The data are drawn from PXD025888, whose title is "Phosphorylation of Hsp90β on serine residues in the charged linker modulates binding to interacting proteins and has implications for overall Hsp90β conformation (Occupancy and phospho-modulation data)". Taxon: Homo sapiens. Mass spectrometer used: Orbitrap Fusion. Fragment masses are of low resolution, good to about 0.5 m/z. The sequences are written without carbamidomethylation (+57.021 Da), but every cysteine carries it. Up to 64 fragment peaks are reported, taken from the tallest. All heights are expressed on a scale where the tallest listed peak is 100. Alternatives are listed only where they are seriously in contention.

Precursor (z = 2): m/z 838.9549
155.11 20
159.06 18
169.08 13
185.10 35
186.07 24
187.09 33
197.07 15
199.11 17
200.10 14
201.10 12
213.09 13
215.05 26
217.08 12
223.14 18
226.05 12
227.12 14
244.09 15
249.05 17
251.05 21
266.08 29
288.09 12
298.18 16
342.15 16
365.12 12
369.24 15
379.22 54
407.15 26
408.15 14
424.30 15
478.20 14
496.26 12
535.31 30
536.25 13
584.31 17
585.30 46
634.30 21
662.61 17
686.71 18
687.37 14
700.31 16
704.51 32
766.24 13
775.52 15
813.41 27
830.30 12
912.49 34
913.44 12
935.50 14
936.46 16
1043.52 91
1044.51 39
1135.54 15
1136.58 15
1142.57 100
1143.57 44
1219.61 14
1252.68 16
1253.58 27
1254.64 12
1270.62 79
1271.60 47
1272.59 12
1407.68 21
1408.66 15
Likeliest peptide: GVLHQVMVLDSEALR(+10) - very high
Modified residues: a heavy SILAC label on R15 | Theoretical neutral mass: 1675.8955 Da | Precursor error: -0.1 ppm | Intensity explained: 58% | From protein: DnaJ homolog subfamily C member 11 (DNAJC11, Q9NVH1) | Precursor neutral mass: 1675.895 Da | Stretches of unproven order: G1-L3, S11-E12
Interpreted peaks: 185.10 (y1); 298.18 (y2); 369.24 (y3); 585.30 (y5); 700.31 (y6); 813.41 (y7); 912.49 (y8); 1043.52 (y9); 1142.57 (y10); 1270.62 (y11); 1407.68 (y12); 704.51 (y12^2); 535.31 (b5); 634.30 (b6); 1252.68 (y11-H2O); 1253.58 (y11-NH3); 379.22 (a4); 407.15 (b4 or y7^2); 536.25 (b5+i); 913.44 (y8+i); 1044.51 (y9+i); 1143.57 (y10+i); 1254.64 (y11-NH3+i); 1271.60 (y11+i); 1408.66 (y12+i)